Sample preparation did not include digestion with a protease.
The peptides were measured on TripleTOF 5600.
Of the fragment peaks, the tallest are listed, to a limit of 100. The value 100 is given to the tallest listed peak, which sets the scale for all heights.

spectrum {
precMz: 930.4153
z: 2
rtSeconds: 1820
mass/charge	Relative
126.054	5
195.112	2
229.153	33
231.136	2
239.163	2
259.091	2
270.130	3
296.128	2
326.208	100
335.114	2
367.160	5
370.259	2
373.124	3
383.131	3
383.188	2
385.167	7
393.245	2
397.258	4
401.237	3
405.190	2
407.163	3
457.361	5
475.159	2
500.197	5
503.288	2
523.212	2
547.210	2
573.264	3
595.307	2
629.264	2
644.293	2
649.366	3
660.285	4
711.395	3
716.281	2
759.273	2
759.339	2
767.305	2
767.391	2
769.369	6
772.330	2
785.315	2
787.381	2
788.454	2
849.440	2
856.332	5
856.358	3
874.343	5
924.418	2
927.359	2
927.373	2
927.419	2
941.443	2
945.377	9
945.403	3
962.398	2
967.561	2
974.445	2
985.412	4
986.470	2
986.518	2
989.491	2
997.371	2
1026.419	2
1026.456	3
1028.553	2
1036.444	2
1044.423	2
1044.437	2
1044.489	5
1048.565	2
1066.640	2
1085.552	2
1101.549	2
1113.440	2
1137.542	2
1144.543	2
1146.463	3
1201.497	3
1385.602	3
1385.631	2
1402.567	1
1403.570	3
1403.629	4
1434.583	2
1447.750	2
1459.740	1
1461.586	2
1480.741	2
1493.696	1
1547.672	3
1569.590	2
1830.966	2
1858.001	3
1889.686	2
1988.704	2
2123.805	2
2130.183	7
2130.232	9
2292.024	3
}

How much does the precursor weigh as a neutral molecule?
Result 1858.816 Da; calc: (m/z − 1.00728) × 2.

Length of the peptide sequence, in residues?
Length: 18 residues.

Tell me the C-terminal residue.
Leucine or isoleucine, L/I.

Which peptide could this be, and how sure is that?
DPTADDTSAAVTEEMPPL 99%

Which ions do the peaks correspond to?
195.112 → PP internal
229.153 → y2
259.091 → EE internal
296.128 → b3-H2O
326.208 → y3
367.160 → b4-H2O
385.167 → b4
500.197 → b5
716.281 → b7
856.332 → b9-H2O
874.343 → b9
927.373 → b10-H2O
945.377 → b10
986.470 → y9
1026.419 → b11-H2O
1044.437 → b11
1144.543 → y11
1403.570 → b14

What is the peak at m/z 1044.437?
Ion b11 is the peak at m/z 1044.437: the first 11 residues (DPTADDTSAAV), charge 1+.